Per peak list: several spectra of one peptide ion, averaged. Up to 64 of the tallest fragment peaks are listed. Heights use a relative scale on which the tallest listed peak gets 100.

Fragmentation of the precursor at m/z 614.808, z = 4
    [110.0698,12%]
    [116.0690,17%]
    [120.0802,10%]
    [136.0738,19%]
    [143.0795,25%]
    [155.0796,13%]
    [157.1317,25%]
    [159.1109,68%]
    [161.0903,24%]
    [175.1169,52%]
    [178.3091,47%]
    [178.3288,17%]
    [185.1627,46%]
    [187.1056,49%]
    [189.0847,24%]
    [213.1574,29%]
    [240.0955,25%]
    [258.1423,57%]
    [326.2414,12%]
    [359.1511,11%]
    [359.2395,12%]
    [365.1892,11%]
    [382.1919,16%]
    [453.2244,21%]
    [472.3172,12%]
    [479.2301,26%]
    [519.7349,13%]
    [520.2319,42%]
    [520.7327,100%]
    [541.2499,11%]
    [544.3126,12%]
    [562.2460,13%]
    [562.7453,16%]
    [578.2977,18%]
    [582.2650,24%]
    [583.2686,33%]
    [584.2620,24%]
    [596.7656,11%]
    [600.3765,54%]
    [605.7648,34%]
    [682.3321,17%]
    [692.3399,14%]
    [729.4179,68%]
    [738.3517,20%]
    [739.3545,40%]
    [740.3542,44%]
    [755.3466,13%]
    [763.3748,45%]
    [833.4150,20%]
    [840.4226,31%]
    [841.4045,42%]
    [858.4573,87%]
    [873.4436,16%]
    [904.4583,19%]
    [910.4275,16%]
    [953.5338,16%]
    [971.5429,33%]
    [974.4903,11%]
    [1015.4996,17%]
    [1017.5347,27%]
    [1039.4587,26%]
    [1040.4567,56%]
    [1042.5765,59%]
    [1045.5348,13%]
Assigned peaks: 175.12 [y1], 544.31 [y4], 873.44 [y7], 974.49 [y8], 1045.53 [y9], 755.35 [y13²⁺], 365.19 [b3], 479.23 [b4], 578.30 [b5], 692.34 [b6], 763.37 [b7], 382.19 [b7²⁺], 110.07 [immonium H], 136.07 [immonium Y]
Candidate: HNINVNAIAPGYM[+15.9949]ATNNTQQLR
Conf.: almost certain
Matched intensity: 15%; Bonds covered: 11 of 21; Source protein: 2-dehydro-3-deoxy-D-gluconate 5-dehydrogenase (kduD, P37769); Organism: Escherichia coli

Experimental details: Material from Escherichia coli was analysed. Method used for fragmentation: HCD.